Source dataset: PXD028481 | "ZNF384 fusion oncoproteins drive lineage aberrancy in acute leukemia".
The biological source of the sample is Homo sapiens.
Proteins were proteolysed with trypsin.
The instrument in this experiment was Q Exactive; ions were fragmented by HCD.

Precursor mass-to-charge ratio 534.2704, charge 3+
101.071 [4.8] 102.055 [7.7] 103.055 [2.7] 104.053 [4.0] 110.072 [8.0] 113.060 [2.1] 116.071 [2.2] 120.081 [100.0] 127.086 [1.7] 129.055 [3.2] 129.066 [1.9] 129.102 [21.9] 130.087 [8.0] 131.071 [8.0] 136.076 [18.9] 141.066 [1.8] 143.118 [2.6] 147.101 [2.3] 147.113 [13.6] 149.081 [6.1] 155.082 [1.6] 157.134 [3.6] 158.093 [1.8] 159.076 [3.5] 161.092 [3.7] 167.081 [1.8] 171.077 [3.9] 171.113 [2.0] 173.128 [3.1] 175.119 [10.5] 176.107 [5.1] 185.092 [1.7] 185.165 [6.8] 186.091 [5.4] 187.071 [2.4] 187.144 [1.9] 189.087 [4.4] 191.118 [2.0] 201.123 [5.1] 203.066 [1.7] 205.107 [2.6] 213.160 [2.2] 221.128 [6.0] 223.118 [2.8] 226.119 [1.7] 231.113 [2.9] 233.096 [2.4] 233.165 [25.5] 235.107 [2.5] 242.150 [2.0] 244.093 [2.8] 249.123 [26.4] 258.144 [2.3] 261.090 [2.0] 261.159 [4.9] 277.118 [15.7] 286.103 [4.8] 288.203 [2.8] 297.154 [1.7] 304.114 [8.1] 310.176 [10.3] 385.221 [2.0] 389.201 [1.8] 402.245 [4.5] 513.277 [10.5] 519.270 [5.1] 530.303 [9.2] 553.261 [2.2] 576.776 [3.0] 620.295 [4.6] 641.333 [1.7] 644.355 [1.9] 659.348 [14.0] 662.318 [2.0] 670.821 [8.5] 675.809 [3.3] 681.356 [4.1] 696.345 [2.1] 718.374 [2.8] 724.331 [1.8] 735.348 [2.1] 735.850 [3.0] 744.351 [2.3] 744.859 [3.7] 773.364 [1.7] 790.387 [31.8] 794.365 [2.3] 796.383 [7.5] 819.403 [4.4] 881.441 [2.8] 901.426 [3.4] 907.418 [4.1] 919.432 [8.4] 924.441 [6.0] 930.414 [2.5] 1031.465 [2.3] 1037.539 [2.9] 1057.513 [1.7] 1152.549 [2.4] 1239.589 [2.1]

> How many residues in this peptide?
Peptide length = 13 residues.

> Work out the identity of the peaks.
F immonium	120.081
internal-FT	249.123
a2	233.165
y1-H2O	129.102
Y immonium	136.076
y1	147.113
y2	310.176
y11++	670.821
internal-TSD	304.114
y1-NH3	130.087
E immonium	102.055
y6	796.383
internal-FT-CO	221.128
y7	924.441
y8++	519.270
b2	261.159
Q immonium	101.071
internal-TSD-H2O	286.103
y10++	620.295
internal-TS	189.087
y5	681.356
y7-NH3	907.418
internal-TS-H2O	171.077
internal-TS-CO	161.092
y12++ M+1	744.859
y12-H2O++ M+1	735.850
y9++	576.776
internal-FT-H2O	231.113
internal-QD	244.093
y9	1152.549
y12++	744.351
y4	553.261
y12-H2O++	735.348
y10	1239.589
internal-LQ	242.150
internal-SD	203.066

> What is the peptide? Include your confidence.
LFTSDLQDKNEYK [0.99]

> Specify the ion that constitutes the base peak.
The peak at m/z 120.081 is the ion F immonium, which here means the immonium ion of phenylalanine.